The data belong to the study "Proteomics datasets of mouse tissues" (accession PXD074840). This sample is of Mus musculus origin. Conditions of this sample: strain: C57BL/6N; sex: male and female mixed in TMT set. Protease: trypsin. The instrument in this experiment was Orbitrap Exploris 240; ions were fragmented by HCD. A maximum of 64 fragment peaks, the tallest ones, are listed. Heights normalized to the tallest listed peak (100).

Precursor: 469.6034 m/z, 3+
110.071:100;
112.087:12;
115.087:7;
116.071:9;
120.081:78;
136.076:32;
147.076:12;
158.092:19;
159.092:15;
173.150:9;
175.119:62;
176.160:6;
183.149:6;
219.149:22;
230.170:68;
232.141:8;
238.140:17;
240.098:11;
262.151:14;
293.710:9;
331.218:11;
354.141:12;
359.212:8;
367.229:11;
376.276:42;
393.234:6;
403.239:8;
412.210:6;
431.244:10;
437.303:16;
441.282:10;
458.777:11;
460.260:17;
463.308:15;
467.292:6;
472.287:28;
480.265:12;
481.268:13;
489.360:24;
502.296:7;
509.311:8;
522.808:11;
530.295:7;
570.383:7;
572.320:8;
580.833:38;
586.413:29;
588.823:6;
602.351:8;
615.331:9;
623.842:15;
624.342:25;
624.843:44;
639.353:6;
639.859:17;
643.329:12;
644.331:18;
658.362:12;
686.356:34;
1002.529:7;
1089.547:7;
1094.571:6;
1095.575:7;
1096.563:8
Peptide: FVNQLK[TMT6plex]GESR
Match probability: 70%
Marked peaks:
immonium R-NH3	112.087
immonium F	120.081
y1-NH3	158.092
y1	175.119
a2	219.149
intact tag	230.170
y2	262.151
y5²⁺	403.239
y8-NH3²⁺	572.320
y8²⁺	580.833